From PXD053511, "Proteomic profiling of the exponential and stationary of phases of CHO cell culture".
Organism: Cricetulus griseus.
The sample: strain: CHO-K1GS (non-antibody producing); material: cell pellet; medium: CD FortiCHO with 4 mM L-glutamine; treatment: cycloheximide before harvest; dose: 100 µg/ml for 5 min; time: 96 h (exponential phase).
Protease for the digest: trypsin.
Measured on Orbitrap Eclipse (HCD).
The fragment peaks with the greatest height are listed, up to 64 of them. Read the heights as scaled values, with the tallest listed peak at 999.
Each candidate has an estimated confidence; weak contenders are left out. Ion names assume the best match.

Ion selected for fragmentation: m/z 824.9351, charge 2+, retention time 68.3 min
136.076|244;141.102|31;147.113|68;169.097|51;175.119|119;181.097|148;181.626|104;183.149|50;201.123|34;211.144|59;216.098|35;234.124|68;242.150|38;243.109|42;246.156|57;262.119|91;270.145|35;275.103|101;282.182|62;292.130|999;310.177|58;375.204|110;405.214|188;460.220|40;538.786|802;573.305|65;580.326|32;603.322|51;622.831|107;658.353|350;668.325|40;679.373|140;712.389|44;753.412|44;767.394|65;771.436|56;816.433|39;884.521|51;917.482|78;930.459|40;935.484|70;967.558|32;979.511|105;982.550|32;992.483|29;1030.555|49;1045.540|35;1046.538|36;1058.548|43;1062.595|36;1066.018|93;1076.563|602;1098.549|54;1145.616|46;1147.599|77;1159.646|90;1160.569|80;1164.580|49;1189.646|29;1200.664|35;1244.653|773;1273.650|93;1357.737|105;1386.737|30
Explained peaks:
147.113 y1 +K
310.177 y2 +Y
753.412 y7
979.511 y9 +PE
1076.563 y10 +P
538.786 y10++
1147.599 y11 +A
1244.653 y12 +P
622.831 y12++
1357.737 y13 +L
679.373 y13++
292.130 b2 +YQ
405.214 b3 +L
573.305 b5 +PA
1058.548 y10-H2O
275.103 b2-NH3
141.102 internal-PA-CO
169.097 internal-PA
183.149 internal-LP-CO
201.123 internal-SI
211.144 internal-LP
242.150 internal-QL
282.182 internal-LPA
136.076 Imm-Y
Assignment: YQLPAPPEGSSIVYK
Estimated confidence: 99%
Next best: none
PTMs: none
Error: +2.9 ppm
Cleavages seen: 8 of 14
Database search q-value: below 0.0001
Precursor neutral mass: 1647.856 Da